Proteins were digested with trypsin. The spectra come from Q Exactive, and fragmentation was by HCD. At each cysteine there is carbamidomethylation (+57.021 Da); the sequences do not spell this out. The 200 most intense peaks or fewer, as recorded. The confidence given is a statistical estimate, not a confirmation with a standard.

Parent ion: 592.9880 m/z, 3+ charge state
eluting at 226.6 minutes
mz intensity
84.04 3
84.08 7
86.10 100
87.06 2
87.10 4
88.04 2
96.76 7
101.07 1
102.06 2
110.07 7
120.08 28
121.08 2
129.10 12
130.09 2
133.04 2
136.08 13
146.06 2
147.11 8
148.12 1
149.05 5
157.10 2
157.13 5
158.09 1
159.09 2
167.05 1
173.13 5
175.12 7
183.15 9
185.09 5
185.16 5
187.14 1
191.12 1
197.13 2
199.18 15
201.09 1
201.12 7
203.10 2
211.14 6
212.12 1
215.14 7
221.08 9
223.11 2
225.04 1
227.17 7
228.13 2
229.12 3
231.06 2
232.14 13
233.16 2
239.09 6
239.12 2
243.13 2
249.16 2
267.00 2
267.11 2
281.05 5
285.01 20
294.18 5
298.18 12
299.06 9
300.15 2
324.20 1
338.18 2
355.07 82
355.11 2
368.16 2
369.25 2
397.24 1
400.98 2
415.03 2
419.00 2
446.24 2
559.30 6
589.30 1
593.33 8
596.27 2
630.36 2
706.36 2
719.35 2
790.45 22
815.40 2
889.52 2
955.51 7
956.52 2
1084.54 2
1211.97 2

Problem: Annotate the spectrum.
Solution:
84.04 → immonium E-H2O
86.10 → immonium L/I
87.10 → immonium L/I isotope
88.04 → immonium D
102.06 → immonium E
110.07 → immonium H
158.09 → y1-NH3
175.12 → y1
199.18 → a2
227.17 → b2
232.14 → y2
300.15 → DIA internal
368.16 → THE internal
446.24 → y4
630.36 → y6
719.35 → y13++
955.51 → y9
956.52 → y9 isotope
1084.54 → y10

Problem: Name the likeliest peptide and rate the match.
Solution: ILIDTHEPDIAIVDGR
Probability: 99%
Likely interfering peptide: SPIVPLIEYR (2+, m/z 593.85): b2 185.09, b3 298.18, y2 338.18, b4 397.24, y6 790.45, y7 889.52